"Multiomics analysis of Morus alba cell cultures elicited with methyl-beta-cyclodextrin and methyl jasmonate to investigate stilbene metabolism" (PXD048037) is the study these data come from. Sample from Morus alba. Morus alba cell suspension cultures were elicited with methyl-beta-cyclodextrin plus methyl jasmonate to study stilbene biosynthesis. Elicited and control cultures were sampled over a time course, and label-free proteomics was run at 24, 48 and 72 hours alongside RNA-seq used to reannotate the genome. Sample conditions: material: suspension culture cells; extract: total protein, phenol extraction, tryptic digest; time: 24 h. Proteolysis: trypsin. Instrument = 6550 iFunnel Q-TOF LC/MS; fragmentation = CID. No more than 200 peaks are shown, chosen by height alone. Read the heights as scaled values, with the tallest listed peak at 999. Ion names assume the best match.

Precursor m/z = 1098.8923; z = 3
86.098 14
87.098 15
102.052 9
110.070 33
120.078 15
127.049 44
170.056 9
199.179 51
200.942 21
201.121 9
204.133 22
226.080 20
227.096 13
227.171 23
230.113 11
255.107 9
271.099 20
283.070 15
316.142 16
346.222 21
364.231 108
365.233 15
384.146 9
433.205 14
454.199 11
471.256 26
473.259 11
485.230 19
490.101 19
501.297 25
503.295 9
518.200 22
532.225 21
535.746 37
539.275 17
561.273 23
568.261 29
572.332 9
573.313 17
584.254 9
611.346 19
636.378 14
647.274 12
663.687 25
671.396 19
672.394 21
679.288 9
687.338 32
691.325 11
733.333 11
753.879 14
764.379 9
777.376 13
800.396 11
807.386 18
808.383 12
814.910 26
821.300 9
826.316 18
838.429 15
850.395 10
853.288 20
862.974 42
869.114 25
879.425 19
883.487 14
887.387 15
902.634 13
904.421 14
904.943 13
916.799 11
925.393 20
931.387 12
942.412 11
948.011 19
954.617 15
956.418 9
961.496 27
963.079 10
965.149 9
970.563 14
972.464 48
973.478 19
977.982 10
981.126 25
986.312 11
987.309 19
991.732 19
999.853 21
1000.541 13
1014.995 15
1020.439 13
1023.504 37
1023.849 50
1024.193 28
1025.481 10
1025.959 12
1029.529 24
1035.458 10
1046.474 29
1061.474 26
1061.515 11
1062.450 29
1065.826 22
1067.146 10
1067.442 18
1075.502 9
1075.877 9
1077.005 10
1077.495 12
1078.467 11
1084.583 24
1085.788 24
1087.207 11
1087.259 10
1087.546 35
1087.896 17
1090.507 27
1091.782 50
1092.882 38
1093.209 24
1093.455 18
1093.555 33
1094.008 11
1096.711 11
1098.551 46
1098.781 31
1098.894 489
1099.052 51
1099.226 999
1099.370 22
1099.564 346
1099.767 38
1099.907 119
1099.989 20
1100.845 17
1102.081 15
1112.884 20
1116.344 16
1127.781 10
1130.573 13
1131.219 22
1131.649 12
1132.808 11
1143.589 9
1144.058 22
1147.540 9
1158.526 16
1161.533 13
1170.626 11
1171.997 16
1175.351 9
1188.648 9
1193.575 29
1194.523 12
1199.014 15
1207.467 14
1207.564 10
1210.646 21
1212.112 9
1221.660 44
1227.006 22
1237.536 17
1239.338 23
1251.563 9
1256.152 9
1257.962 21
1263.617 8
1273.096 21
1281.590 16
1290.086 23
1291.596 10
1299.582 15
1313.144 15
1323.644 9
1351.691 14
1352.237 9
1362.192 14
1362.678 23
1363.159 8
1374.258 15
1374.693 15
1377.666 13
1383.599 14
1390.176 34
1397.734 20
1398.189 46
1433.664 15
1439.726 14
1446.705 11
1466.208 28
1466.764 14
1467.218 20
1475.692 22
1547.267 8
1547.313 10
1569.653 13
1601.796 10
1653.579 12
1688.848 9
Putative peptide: none found
Neutral mass: 3293.655 Da